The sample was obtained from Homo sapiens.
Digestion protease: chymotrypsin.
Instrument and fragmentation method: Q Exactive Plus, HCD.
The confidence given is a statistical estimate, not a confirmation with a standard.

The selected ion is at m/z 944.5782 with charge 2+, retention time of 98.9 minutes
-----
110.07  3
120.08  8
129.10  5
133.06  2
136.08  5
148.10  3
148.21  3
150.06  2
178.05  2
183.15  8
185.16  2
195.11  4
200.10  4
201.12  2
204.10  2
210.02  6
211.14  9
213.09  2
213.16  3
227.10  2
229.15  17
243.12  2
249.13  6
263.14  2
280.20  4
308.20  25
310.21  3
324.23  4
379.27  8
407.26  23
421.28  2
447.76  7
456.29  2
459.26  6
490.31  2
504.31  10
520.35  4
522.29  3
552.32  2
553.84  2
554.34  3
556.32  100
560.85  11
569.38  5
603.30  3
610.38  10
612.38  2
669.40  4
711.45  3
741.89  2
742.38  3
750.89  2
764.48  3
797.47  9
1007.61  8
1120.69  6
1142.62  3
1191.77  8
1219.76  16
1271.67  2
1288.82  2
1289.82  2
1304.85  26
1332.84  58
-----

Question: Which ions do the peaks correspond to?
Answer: y1 +M 150.06 | y2 +V 249.13 | y4 +PI 459.26 | y5 +P 556.32 | y6 +L 669.40 | b4 456.29 | b5 +L 569.38 | b7 +PM 797.47 | b8++ +P 447.76 | b9 +I 1007.61 | b9++ 504.31 | b10 +L 1120.69 | b10++ 560.85 | b11 +V 1219.76 | b11++ 610.38 | b12 +L 1332.84 | a11 1191.77 | a12 1304.85 | int. LP-CO 183.15 | int. VL-CO 185.16 | int. PP 195.11 | int. LP 211.14 | int. VL 213.16 | int. LPP 308.20 | int. VLP 310.21 | int. PIL 324.23 | int. VLPP 407.26 | int. LPPI 421.28 | int. PMPIL 552.32

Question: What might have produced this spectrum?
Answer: TRVVLPMPILVLPPIVM, firm, 99%

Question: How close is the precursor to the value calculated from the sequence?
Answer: The m/z calculates to 944.5800, so the error is -1.9 ppm.

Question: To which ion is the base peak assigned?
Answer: What appears at m/z 556.32 is y5, namely the last 5 residues (PPIVM), charge 1+.

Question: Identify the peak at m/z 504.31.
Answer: What appears at m/z 504.31 is b9++, namely the first 9 residues (TRVVLPMPI), charge 2+.

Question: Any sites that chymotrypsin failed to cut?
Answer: The peptide has 1, after L10.